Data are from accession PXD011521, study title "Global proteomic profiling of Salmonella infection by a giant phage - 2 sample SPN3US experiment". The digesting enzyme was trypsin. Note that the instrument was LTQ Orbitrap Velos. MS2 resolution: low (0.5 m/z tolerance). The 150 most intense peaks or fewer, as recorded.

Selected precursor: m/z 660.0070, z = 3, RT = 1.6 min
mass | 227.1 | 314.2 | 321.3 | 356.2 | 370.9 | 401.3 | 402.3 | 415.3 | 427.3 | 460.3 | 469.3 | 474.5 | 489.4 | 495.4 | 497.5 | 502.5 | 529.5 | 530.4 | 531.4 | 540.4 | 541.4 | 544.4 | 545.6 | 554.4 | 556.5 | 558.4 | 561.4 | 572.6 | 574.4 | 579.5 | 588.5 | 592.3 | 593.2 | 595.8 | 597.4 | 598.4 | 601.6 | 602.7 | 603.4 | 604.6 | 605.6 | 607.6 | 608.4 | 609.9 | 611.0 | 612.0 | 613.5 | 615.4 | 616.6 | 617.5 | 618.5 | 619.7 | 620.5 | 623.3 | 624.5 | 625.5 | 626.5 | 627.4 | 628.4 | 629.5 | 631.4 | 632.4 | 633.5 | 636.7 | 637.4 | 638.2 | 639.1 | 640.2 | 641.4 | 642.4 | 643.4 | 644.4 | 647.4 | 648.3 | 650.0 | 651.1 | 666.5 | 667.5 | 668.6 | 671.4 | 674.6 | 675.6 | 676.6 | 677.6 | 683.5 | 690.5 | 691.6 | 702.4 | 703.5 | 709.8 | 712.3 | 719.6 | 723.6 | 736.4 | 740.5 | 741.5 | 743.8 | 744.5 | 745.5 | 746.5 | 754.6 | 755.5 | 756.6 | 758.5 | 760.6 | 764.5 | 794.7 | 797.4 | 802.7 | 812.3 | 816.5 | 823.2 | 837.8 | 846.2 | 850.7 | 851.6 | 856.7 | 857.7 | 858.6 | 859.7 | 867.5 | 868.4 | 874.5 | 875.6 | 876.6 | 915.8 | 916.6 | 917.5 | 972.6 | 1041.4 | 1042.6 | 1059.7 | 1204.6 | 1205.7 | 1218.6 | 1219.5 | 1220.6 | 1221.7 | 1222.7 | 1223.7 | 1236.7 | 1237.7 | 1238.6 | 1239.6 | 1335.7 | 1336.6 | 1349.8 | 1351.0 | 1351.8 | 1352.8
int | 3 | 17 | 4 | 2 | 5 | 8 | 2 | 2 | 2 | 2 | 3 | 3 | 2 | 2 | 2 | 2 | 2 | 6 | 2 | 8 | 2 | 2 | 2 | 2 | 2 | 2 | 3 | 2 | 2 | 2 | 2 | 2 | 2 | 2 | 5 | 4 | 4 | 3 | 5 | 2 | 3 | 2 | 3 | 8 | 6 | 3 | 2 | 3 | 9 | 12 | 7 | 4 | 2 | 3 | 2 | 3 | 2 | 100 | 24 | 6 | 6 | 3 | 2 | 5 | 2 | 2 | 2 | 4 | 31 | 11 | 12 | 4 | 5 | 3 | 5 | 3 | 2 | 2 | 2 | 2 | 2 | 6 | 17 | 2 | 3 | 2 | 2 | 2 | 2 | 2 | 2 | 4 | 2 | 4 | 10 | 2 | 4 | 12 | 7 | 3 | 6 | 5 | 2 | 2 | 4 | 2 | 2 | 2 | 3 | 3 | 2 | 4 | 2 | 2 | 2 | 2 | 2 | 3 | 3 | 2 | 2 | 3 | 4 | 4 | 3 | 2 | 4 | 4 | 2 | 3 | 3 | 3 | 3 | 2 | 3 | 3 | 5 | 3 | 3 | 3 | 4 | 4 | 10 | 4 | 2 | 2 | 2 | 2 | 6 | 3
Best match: unknown
Precursor neutral mass: 1976.999 Da